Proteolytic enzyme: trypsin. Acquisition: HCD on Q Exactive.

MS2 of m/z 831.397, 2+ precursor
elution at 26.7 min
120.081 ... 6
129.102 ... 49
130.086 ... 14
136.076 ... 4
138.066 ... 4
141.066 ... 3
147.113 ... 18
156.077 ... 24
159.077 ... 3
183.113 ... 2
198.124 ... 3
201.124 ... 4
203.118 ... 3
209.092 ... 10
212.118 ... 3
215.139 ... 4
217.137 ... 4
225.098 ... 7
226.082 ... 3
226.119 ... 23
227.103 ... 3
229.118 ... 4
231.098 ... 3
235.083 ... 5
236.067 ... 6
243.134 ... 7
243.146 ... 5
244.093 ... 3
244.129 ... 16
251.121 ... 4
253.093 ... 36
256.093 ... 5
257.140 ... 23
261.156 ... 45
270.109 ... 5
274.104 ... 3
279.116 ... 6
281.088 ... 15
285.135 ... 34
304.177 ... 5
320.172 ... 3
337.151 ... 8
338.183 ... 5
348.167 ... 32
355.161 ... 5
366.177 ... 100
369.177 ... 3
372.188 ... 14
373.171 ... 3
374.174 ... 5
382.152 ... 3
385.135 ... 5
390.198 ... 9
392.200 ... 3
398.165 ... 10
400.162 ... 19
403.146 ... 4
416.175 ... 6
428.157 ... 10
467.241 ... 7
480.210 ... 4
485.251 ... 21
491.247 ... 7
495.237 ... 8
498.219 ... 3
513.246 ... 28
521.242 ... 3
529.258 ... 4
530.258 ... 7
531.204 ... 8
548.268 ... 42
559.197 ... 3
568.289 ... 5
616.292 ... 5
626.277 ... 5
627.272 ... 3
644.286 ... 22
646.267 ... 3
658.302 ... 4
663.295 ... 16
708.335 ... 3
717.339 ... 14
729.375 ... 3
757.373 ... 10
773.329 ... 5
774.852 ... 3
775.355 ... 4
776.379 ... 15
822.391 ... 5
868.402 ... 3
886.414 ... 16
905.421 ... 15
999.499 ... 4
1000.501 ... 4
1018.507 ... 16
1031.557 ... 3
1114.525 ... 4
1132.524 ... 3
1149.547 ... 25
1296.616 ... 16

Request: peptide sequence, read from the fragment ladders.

The uncharged mass of the precursor at m/z 831.397 (2+) is 1660.779 Da.

y fragments, read from the C-terminus, starting with one water and one proton (19.018):
y1 147.113: +128.095 = K
y2 261.156: +114.043 = N
y3 390.198: +129.042 = E
y4 491.247: +101.049 = T
y5 548.268: +57.021 = G
y6 663.295: +115.027 = D
y7 776.379: +113.084 = L/I
y8 905.421: +129.042 = E
y9 1018.507: +113.086 = L/I
y10 1149.547: +131.040 = M
y11 1296.616: +147.069 = F
Between the last y ion and the whole peptide (MH+): 365.17 = unidentified residues

b-ion series, N-terminus onward, starting at 1.007 (a proton):
b2 229.118: +228.111 = maybe D + L/I, or E + V, or M + P; order not shown
b3 366.177: +137.059 = H
b4 513.246: +147.069 = F
b5 644.286: +131.040 = M
b6 757.373: +113.087 = L/I
b7 886.414: +129.041 = E
b8 999.499: +113.085 = L/I
b9 1114.525: +115.026 = D

That gives <gap 228.111>HFMLELDGTENK; these steps do not settle the rest. L is written for L/I.

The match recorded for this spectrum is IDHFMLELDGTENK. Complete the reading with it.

- ID: calculated 228.111, observed 228.111
Whole peptide: calculated 1660.777 Da, measured 1660.779.

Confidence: 0.99
Annotated peaks:
* 366.18 = b_3
* 129.10 = y_1-H2O
* 261.16 = y_2
* 548.27 = y_5
* 253.09 = int(DH)
* 285.14 = int(HF)
* 348.17 = b_3-H2O
* 513.25 = b_4
* 1149.55 = y_10
* 257.14 = int(HF-CO)
* 644.29 = b_5
* 485.25 = a_4
* 400.16 = int(DHF)
* 147.11 = y_1
* 886.41 = b_7
* 1018.51 = y_9
* 244.13 = y_2-NH3
* 663.30 = y_6
* 1296.62 = y_11
* 776.38 = y_7
* 905.42 = y_8
* 717.34 = y_12^2
* 372.19 = y_3-H2O
* 130.09 = y_1-NH3
* 757.37 = b_6
* 390.20 = y_3
* 531.20 = int(DHFM)
* 495.24 = b_4-H2O
* 225.10 = int(DH-CO)
* 243.13 = int(LE)
* 491.25 = y_4
* 530.26 = y_5-H2O
* 416.18 = int(HFM)
* 279.12 = int(FM)
* 120.08 = immonium F
* 616.29 = a_5
* 626.28 = b_5-H2O
* 256.09 = int(DGT-H2O)
* 338.18 = a_3
* 243.15 = y_2-H2O
* 374.17 = int(MLE)
* 822.39 = parent-H2O^2
* 229.12 = b_2
* 215.14 = int(LE-CO)
* 1000.50 = y_9-H2O
* 775.36 = y_13^2+i
* 1114.53 = b_9
* 999.50 = b_8
* 251.12 = int(FM-CO)
* 529.26 = int(HFML)
* 403.15 = int(DGTE)
* 201.12 = a_2
* 774.85 = y_13^2
* 274.10 = int(DGT)
* 244.09 = int(EN)
* 729.38 = a_6
* 373.17 = y_3-NH3
* 159.08 = int(GT)
* 708.34 = y_12-H2O^2
* 141.07 = int(GT-H2O)
* 1132.52 = y_10-NH3
* 392.20 = int(FML)
* 226.08 = int(EN-H2O)
* 868.40 = b_7-H2O
* 521.24 = int(FMLE)
* 646.27 = y_6-NH3
* 231.10 = int(TE)